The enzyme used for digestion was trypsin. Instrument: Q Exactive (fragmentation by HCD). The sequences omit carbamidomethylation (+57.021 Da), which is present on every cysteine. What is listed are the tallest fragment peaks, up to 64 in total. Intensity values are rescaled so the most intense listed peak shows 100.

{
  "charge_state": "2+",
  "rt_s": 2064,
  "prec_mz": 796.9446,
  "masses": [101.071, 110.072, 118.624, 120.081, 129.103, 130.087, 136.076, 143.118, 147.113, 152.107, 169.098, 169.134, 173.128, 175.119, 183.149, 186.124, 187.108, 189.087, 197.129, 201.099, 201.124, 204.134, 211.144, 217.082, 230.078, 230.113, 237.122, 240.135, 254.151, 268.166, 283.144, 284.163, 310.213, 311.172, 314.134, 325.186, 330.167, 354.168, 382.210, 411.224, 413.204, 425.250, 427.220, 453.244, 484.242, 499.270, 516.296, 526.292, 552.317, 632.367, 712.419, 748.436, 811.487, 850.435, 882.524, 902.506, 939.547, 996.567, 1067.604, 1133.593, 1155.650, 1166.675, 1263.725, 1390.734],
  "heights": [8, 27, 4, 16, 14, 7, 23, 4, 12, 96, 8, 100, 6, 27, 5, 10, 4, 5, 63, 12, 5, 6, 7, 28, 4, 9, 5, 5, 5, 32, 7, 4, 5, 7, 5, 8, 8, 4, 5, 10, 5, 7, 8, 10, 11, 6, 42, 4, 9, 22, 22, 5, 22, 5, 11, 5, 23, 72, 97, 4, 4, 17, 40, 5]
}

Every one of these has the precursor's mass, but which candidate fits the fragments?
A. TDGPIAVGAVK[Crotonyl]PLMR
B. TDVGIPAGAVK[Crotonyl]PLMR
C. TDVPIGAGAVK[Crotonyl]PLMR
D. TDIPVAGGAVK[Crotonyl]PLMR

TDIPVAGGAVK[Crotonyl]PLMR, option D. For the b and y ions, the match counts are 8 for A, 7 for B, 10 for C and 15 for D.

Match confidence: 99%
Fragment matches: {"169.134": "internal-PV-CO", "175.119": "y1", "183.149": "internal-IP-CO", "189.087": "a2", "197.129": "internal-PV", "211.144": "internal-IP", "217.082": "b2", "268.166": "internal-PVA", "310.213": "internal-IPV", "325.186": "internal-PVAG", "330.167": "b3", "382.210": "internal-PVAGG", "427.220": "b4", "453.244": "internal-PVAGGA", "499.270": "y4-NH3", "516.296": "y4", "526.292": "b5", "632.367": "y12++", "712.419": "y5", "811.487": "y6", "882.524": "y7", "939.547": "y8", "996.567": "y9", "1067.604": "y10", "1166.675": "y11", "1263.725": "y12"}